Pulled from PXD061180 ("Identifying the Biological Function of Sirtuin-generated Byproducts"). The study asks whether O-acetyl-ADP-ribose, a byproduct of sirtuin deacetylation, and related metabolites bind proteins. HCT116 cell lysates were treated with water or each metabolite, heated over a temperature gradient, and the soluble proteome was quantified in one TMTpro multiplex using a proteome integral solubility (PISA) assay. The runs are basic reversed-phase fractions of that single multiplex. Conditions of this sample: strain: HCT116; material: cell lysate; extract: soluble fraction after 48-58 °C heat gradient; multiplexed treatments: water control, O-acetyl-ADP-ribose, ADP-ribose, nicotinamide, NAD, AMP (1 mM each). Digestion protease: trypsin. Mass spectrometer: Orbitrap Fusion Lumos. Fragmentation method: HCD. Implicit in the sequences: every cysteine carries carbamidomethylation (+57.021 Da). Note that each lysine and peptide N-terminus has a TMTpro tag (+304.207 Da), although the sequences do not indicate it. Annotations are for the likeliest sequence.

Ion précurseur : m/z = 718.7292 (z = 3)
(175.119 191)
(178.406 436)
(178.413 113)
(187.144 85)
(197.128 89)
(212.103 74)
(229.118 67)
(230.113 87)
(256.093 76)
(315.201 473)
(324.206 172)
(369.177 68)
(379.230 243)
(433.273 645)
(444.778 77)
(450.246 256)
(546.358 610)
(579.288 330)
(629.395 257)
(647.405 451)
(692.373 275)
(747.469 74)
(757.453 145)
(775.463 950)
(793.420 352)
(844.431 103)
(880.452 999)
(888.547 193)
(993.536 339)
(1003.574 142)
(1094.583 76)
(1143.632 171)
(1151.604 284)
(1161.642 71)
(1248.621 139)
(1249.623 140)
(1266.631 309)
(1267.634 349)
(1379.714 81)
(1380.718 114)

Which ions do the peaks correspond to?
175.119 [y1+]; 212.103 [TQ-H2O internal]; 229.118 [ID internal]; 230.113 [TQ internal]; 433.273 [b1+]; 450.246 [y3+]; 546.358 [b2+]; 579.288 [y4+]; 629.395 [b3-H2O+]; 647.405 [b3+]; 692.373 [y5+]; 747.469 [a4+]; 757.453 [b4-H2O+]; 775.463 [b4+]; 793.420 [y6+]; 880.452 [y7+]; 888.547 [b5+]; 993.536 [y8+]; 1003.574 [b6+]; 1094.583 [y9+]; 1143.632 [b8-H2O+]; 1151.604 [y10+]; 1161.642 [b8+]; 1248.621 [y11-H2O+]; 1249.623 [y11-H2O+ iso1]; 1266.631 [y11+]; 1267.634 [y11+ iso1]; 1379.714 [y12+]; 1380.718 [y12+ iso1]

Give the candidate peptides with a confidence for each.
QLTQIDGTLSTIEFQR, probability 99%

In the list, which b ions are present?
b1, b2, b3, b4, b5, b6 and b8.